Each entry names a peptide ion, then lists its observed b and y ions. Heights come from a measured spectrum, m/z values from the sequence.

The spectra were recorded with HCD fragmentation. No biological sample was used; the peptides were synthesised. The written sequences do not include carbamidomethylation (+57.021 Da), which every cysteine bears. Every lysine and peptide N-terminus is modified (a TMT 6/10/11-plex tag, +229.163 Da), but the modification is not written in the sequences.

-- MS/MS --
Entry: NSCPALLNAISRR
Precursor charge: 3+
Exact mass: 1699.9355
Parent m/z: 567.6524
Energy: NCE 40
| ProductMz | int | label |
| :--- | :--- | :--- |
| 1370.730 | 0.030 | b11+ |
| 1170.614 | 0.020 | b9+ |
| 1110.674 | 0.050 | y10+ |
| 1099.577 | 0.030 | b8+ |
| 1013.621 | 0.020 | y9+ |
| 985.534 | 0.050 | b7+ |
| 942.584 | 0.050 | y8+ |
| 872.450 | 0.310 | b6+ |
| 829.500 | 0.100 | y7+ |
| 763.919 | 0.120 | b12++ |
| 759.366 | 0.750 | b5+ |
| 716.416 | 0.140 | y6+ |
| 688.329 | 0.050 | b4+ |
| 679.372 | 0.050 | y12++ |
| 635.856 | 0.040 | y11++ |
| 602.373 | 0.070 | y5+ |
| 591.276 | 1.000 | b3+ |
| 555.841 | 0.130 | y10++ |
| 531.336 | 0.050 | y4+ |
| 471.796 | 0.050 | y8++ |
| 431.245 | 0.150 | b2+ |
| 418.252 | 0.050 | y3+ |
| 415.254 | 0.070 | y7++ |
| 358.712 | 0.060 | y6++ |
| 344.213 | 0.090 | b1+ |
| 331.220 | 0.010 | y2+ |
| 301.690 | 0.060 | y5++ |
| 266.172 | 0.020 | y4++ |
| 175.119 | 0.660 | y1+ |

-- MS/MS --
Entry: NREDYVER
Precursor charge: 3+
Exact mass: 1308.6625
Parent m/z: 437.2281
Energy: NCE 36
| ProductMz | int | label |
| :--- | :--- | :--- |
| 907.447 | 0.040 | b5+ |
| 810.363 | 0.090 | y6+ |
| 681.320 | 0.150 | y5+ |
| 568.283 | 0.180 | b7++ |
| 566.293 | 0.470 | y4+ |
| 503.761 | 0.110 | b6++ |
| 454.227 | 0.210 | b5++ |
| 403.230 | 0.280 | y3+ |
| 372.696 | 1.000 | b4++ |
| 344.213 | 0.080 | b1+ |
| 315.182 | 0.070 | b3++ |
| 304.162 | 0.210 | y2+ |
| 250.661 | 0.090 | b2++ |
| 175.119 | 0.610 | y1+ |

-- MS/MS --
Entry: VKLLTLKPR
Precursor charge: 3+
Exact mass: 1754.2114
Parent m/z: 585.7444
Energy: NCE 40
| ProductMz | int | label |
| :--- | :--- | :--- |
| 1426.987 | 0.180 | y8+ |
| 1126.796 | 0.160 | b6+ |
| 1069.729 | 0.480 | y7+ |
| 1013.712 | 0.160 | b5+ |
| 956.645 | 0.530 | y6+ |
| 912.665 | 0.170 | b4+ |
| 843.561 | 0.730 | y5+ |
| 791.057 | 1.000 | b8++ |
| 742.514 | 0.650 | y4+ |
| 713.997 | 0.660 | y8++ |
| 686.497 | 0.290 | b2+ |
| 629.430 | 0.200 | y3+ |
| 563.902 | 0.220 | b6++ |
| 507.360 | 0.450 | b5++ |
| 456.836 | 0.550 | b4++ |
| 422.284 | 0.080 | y5++ |
| 400.294 | 0.890 | b3++ |
| 371.760 | 0.040 | y4++ |
| 343.752 | 0.670 | b2++ |
| 329.239 | 0.660 | b1+ |
| 315.218 | 0.060 | y3++ |
| 272.172 | 0.710 | y2+ |
| 175.119 | 0.990 | y1+ |

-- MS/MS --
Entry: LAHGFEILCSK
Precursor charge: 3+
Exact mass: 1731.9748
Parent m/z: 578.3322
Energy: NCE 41
| ProductMz | int | label |
| :--- | :--- | :--- |
| 997.567 | 0.020 | b7+ |
| 978.549 | 0.020 | y6+ |
| 884.483 | 0.130 | b6+ |
| 849.507 | 0.050 | y5+ |
| 755.440 | 0.090 | b5+ |
| 736.422 | 0.270 | y4+ |
| 623.338 | 0.550 | y3+ |
| 608.372 | 0.280 | b4+ |
| 551.350 | 0.200 | b3+ |
| 499.287 | 0.030 | b7++ |
| 463.308 | 0.420 | y2+ |
| 442.745 | 0.560 | b6++ |
| 414.291 | 0.550 | b2+ |
| 378.224 | 0.290 | b5++ |
| 376.276 | 0.230 | y1+ |
| 343.254 | 0.160 | b1+ |
| 312.173 | 0.020 | y3++ |
| 304.690 | 1.000 | b4++ |
| 276.179 | 0.730 | b3++ |

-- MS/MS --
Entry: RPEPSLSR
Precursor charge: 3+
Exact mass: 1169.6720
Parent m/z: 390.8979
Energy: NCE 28
| ProductMz | int | label |
| :--- | :--- | :--- |
| 785.415 | 0.060 | y7+ |
| 559.320 | 0.670 | y5+ |
| 498.787 | 0.300 | b7++ |
| 462.267 | 0.130 | y4+ |
| 455.271 | 0.180 | b6++ |
| 398.729 | 0.110 | b5++ |
| 375.235 | 0.080 | y3+ |
| 306.687 | 1.000 | b3++ |
| 280.164 | 0.150 | y5++ |
| 262.151 | 0.040 | y2+ |
| 242.166 | 0.030 | b2++ |
| 193.639 | 0.150 | b1++ |
| 175.119 | 0.260 | y1+ |

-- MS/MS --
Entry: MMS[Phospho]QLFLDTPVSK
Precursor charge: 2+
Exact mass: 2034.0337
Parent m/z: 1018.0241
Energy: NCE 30
| ProductMz | int | label |
| :--- | :--- | :--- |
| 1376.799 | 0.130 | y10+ |
| 1275.572 | 0.330 | b8+ |
| 1248.740 | 0.110 | y9+ |
| 1160.545 | 0.150 | b7+ |
| 1135.656 | 0.330 | y8+ |
| 1047.461 | 0.180 | b6+ |
| 988.588 | 0.350 | y7+ |
| 900.392 | 0.240 | b5+ |
| 875.504 | 0.320 | y6+ |
| 760.477 | 1.000 | y5+ |
| 659.429 | 0.540 | y4+ |
| 492.251 | 0.270 | b2+ |
| 463.308 | 0.380 | y2+ |
| 376.276 | 0.330 | y1+ |
| 361.211 | 0.260 | b1+ |

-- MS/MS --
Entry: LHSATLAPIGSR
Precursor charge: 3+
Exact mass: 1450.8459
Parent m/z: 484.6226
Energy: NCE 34
| ProductMz | int | label |
| :--- | :--- | :--- |
| 923.551 | 0.036 | b7+ |
| 885.515 | 0.024 | y9+ |
| 852.514 | 0.036 | b6+ |
| 814.478 | 0.108 | y8+ |
| 739.430 | 0.120 | b5+ |
| 713.430 | 0.120 | y7+ |
| 639.374 | 0.024 | b11++ |
| 638.382 | 0.072 | b4+ |
| 600.346 | 0.337 | y6+ |
| 567.345 | 0.060 | b3+ |
| 529.309 | 1.000 | y5+ |
| 480.313 | 0.169 | b2+ |
| 462.279 | 0.036 | b7++ |
| 432.257 | 0.157 | y4+ |
| 426.761 | 0.072 | b6++ |
| 370.219 | 0.530 | b5++ |
| 343.254 | 0.096 | b1+ |
| 319.695 | 0.289 | b4++ |
| 319.172 | 0.181 | y3+ |
| 300.677 | 0.024 | y6++ |
| 284.176 | 0.313 | b3++ |
| 265.158 | 0.337 | y5++ |
| 240.660 | 0.181 | b2++ |
| 175.119 | 0.048 | y1+ |

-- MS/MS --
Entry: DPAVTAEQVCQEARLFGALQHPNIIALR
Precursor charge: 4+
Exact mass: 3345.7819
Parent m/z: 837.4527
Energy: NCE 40
| ProductMz | int | label |
| :--- | :--- | :--- |
| 1562.917 | 0.010 | y14+ |
| 1449.833 | 0.010 | y13+ |
| 1368.224 | 0.040 | y24++ |
| 1317.700 | 0.030 | y23++ |
| 1302.764 | 0.030 | y12+ |
| 1300.641 | 0.010 | b10+ |
| 1282.182 | 0.030 | y22++ |
| 1276.150 | 0.010 | b21++ |
| 1217.660 | 0.050 | y21++ |
| 1207.620 | 0.150 | b20++ |
| 1174.705 | 0.010 | y10+ |
| 1153.631 | 0.060 | y20++ |
| 1143.591 | 0.130 | b19++ |
| 1140.610 | 0.050 | b9+ |
| 1104.097 | 0.090 | y19++ |
| 1087.049 | 0.220 | b18++ |
| 1061.621 | 0.050 | y9+ |
| 1051.531 | 0.100 | b17++ |
| 1041.541 | 0.090 | b8+ |
| 1024.082 | 0.030 | y18++ |
| 1023.020 | 0.030 | b16++ |
| 960.052 | 0.010 | y17++ |
| 949.486 | 0.030 | b15++ |
| 933.563 | 0.160 | y8+ |
| 921.468 | 0.010 | b23+++ |
| 913.483 | 0.130 | b7+ |
| 912.485 | 0.020 | y24+++ |
| 895.531 | 0.030 | y16++ |
| 892.944 | 0.050 | b14++ |
| 796.504 | 1.000 | y7+ |
| 784.440 | 0.110 | b6+ |
| 713.403 | 0.140 | b5+ |
| 699.451 | 0.160 | y6+ |
| 612.355 | 0.260 | b4+ |
| 585.408 | 0.090 | y5+ |
| 513.287 | 0.220 | b3+ |
| 472.324 | 0.100 | y4+ |
| 467.285 | 0.030 | y8++ |
| 442.250 | 0.030 | b2+ |
| 398.756 | 0.050 | y7++ |
| 359.240 | 0.080 | y3+ |
| 345.197 | 0.430 | b1+ |
| 288.203 | 0.020 | y2+ |
| 175.119 | 0.170 | y1+ |

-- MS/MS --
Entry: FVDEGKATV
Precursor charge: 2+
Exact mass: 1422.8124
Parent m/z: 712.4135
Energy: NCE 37
| ProductMz | int | label |
| :--- | :--- | :--- |
| 1047.588 | 0.310 | y8+ |
| 948.520 | 0.330 | y7+ |
| 833.493 | 0.470 | y6+ |
| 777.398 | 0.090 | b5+ |
| 720.377 | 0.290 | b4+ |
| 704.450 | 0.340 | y5+ |
| 653.874 | 0.280 | b8++ |
| 647.429 | 0.080 | y4+ |
| 603.350 | 0.380 | b7++ |
| 591.334 | 1.000 | b3+ |
| 567.832 | 0.420 | b6++ |
| 476.307 | 0.370 | b2+ |
| 377.239 | 0.920 | b1+ |
| 219.134 | 0.010 | y2+ |

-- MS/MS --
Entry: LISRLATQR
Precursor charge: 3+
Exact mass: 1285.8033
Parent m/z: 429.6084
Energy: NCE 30
| ProductMz | int | label |
| :--- | :--- | :--- |
| 984.640 | 0.030 | b7+ |
| 588.346 | 0.880 | y5+ |
| 556.853 | 1.000 | b8++ |
| 543.370 | 0.500 | b3+ |
| 492.824 | 0.520 | b7++ |
| 475.262 | 0.950 | y4+ |
| 472.785 | 0.320 | y8++ |
| 456.338 | 0.620 | b2+ |
| 442.300 | 0.400 | b6++ |
| 416.243 | 0.060 | y7++ |
| 406.781 | 0.120 | b5++ |
| 404.225 | 0.550 | y3+ |
| 372.727 | 0.050 | y6++ |
| 350.239 | 0.890 | b4++ |
| 343.254 | 0.420 | b1+ |
| 303.178 | 0.150 | y2+ |
| 294.677 | 0.040 | y5++ |
| 238.135 | 0.050 | y4++ |
| 202.616 | 0.030 | y3++ |
| 175.119 | 0.880 | y1+ |

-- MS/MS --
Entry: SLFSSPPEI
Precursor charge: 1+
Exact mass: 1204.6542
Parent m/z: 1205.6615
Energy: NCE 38
| ProductMz | int | label |
| :--- | :--- | :--- |
| 751.419 | 0.470 | b5+ |
| 664.387 | 0.930 | b4+ |
| 577.355 | 0.950 | b3+ |
| 455.250 | 0.860 | y4+ |
| 430.286 | 1.000 | b2+ |
| 358.197 | 0.570 | y3+ |
| 317.202 | 0.830 | b1+ |
| 261.145 | 0.030 | y2+ |

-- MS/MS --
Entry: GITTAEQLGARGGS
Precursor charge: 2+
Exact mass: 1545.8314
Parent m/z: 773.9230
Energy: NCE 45
| ProductMz | int | label |
| :--- | :--- | :--- |
| 1260.654 | 0.030 | y13+ |
| 1171.652 | 0.010 | b10+ |
| 1147.570 | 0.060 | y12+ |
| 1100.615 | 0.020 | b9+ |
| 1046.522 | 0.050 | y11+ |
| 1043.593 | 0.020 | b8+ |
| 945.475 | 0.060 | y10+ |
| 930.509 | 0.190 | b7+ |
| 874.438 | 0.030 | y9+ |
| 802.451 | 0.420 | b6+ |
| 745.395 | 0.180 | y8+ |
| 673.408 | 0.450 | b5+ |
| 664.380 | 0.020 | b11++ |
| 617.337 | 0.110 | y7+ |
| 602.371 | 0.500 | b4+ |
| 504.252 | 0.130 | y6+ |
| 501.323 | 0.330 | b3+ |
| 447.231 | 0.040 | y5+ |
| 400.276 | 0.420 | b2+ |
| 376.194 | 0.110 | y4+ |
| 287.192 | 1.000 | b1+ |
| 163.071 | 0.010 | y2+ |
| 106.050 | 0.030 | y1+ |

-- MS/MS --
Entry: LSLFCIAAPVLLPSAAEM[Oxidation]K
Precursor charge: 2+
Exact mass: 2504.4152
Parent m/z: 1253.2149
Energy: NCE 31
| ProductMz | int | label |
| :--- | :--- | :--- |
| 1542.876 | 0.069 | y13+ |
| 1527.917 | 0.138 | b12+ |
| 1471.839 | 0.138 | y12+ |
| 1414.833 | 0.069 | b11+ |
| 1400.802 | 0.448 | y11+ |
| 1301.749 | 0.103 | b10+ |
| 1204.681 | 0.103 | y9+ |
| 1105.628 | 1.000 | b8+ |
| 1091.597 | 0.069 | y8+ |
| 1034.591 | 0.552 | b7+ |
| 978.513 | 0.379 | y7+ |
| 963.553 | 0.207 | b6+ |
| 850.469 | 0.138 | b5+ |
| 723.391 | 0.069 | y4+ |
| 690.439 | 0.207 | b4+ |
| 543.370 | 0.138 | b3+ |
| 430.286 | 0.103 | b2+ |
| 376.276 | 0.103 | y1+ |
| 343.254 | 0.069 | b1+ |